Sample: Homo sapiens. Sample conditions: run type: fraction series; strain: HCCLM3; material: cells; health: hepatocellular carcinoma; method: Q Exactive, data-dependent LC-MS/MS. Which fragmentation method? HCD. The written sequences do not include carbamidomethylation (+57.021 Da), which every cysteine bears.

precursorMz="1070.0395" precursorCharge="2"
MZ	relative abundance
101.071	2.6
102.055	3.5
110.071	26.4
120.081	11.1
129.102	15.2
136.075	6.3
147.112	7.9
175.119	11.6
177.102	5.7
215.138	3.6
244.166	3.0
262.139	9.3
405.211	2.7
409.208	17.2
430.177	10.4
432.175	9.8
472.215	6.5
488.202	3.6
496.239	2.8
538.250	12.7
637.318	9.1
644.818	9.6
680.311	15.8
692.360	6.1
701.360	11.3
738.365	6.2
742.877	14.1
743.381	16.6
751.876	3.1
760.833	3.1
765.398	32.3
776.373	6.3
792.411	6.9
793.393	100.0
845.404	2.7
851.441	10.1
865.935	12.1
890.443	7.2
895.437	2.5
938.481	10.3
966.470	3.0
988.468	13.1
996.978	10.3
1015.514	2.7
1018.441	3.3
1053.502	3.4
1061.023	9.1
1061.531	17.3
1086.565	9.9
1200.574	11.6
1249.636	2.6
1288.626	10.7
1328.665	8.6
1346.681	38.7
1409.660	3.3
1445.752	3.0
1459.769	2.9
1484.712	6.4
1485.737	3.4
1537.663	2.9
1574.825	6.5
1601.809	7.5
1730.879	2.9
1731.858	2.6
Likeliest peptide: RGEEAHLPPVSDLTVEFDK - 99%
Modifications: none
Chemical formula: C94H147N25O32
Precursor mass error: +0.0 ppm
Intensity explained: 82%
Bond coverage: 13 of 18
Precursor neutral mass: 2138.064 Da
Order taken from the database: R1-E4, A5-H6, P9-V10
Peaks accounted for: 102.055 imm(E); 110.071 imm(H); 120.081 imm(F); 129.102 y1-H2O; 147.112 y1; 215.138 internal-LT; 262.139 y2; 409.208 y3; 472.215 b4; 496.239 internal-PPVSD; 538.250 y4; 637.318 y5; 644.818 b12++; 680.311 b6; 692.360 b13-H2O++; 701.360 b13++; 738.365 y6; 742.877 b14-H2O++; 743.381 b14-NH3++; 751.876 b14++; 765.398 a7; 776.373 b7-NH3; 792.411 b15-H2O++; 793.393 b7; 851.441 y7; 865.935 b16++; 890.443 b8; 966.470 y8; 988.468 b18-NH3++; 996.978 b18++; 1053.502 y9; 1061.023 precursor-H2O++; 1061.531 precursor-NH3++; 1086.565 b10; 1249.636 y11; 1288.626 b12; 1328.665 y12-H2O; 1346.681 y12; 1459.769 y13; 1485.737 b14-NH3; 1601.809 b15; 1730.879 b16